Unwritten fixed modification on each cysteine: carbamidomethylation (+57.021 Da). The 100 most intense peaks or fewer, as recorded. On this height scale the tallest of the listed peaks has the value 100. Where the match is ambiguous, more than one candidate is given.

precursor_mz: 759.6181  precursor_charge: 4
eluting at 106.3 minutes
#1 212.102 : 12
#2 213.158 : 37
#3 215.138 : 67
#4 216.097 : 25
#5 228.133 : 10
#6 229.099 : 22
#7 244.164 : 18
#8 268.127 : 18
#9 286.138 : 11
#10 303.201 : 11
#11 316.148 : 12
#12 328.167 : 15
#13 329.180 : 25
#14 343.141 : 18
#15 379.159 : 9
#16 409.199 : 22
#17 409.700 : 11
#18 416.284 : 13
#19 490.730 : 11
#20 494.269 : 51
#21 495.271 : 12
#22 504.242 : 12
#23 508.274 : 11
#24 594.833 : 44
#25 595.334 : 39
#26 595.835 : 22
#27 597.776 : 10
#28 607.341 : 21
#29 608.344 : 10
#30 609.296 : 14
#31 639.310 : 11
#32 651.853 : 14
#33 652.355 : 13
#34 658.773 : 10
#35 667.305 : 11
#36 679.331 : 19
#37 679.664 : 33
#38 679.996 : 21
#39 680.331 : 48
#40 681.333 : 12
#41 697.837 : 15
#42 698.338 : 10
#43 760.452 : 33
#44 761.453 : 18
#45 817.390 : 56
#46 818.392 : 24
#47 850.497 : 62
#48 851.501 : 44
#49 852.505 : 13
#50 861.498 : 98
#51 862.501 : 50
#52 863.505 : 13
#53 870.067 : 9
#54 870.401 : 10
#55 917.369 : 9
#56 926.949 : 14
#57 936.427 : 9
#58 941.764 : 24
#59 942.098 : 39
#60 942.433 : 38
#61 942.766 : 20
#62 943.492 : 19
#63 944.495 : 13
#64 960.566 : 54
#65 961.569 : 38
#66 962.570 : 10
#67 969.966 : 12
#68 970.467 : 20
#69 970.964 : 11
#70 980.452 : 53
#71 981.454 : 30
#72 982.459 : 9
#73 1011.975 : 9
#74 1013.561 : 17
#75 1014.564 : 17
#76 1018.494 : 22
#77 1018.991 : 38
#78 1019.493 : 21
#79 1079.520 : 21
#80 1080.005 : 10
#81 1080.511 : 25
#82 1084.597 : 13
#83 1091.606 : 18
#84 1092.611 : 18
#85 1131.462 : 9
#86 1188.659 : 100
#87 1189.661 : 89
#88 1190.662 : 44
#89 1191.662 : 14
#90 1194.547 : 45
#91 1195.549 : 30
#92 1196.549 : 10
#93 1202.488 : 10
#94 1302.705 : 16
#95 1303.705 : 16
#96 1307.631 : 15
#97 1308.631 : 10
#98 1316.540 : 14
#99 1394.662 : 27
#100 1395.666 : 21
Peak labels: 494.269 y4, 609.296 y5, 680.331 y6, 817.390 y7, 409.199 y7²⁺, 980.452 y8, 490.730 y8²⁺, 1079.520 y9, 1194.547 y10, 597.776 y10²⁺, 1307.631 y11, 1394.662 y12, 697.837 y12²⁺, 1080.005 y19²⁺, 870.067 y23³⁺, 941.764 y25³⁺, 213.158 b2, 969.966 b18-H2O²⁺, 286.138 int VDA, 316.148 int SID, 329.180 int ITN, 379.159 int TNY, 409.700 y7²⁺+i, 495.271 y4+i, 681.333 y6+i, 698.338 y12²⁺+i, 818.392 y7+i, 870.401 y23³⁺+i, 942.098 y25³⁺+i, 942.433 y25³⁺+2i, 942.766 y25³⁺+3i, 970.467 b18-H2O²⁺+i, 970.964 b18-H2O²⁺+2i, 981.454 y8+i, 982.459 y8+2i, 1195.549 y10+i, 1196.549 y10+2i, 1308.631 y11+i, 1395.666 y12+i
Best candidate: VITNYQSAHDVDANLSIDVYHADYGVR - 99%
Elemental formula: C133H199N37O45; Matched intensity: 36%; Cleavages seen: 12 of 26; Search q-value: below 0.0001; Protein: Protein-glutamine gamma-glutamyltransferase 2 (A0A671URP0); Species: Sparus aurata; Neutral mass: 3034.443 Da; Stretches of unproven order: V1-I2, T3-N4, Y5-A8, H9-L15, Y24-R27

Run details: Material from Sparus aurata was analysed. Sample conditions: material: skin mucus; treatment: hypoxia. Peptides were generated by digestion with trypsin. Tandem mass spectra were obtained on Q Exactive.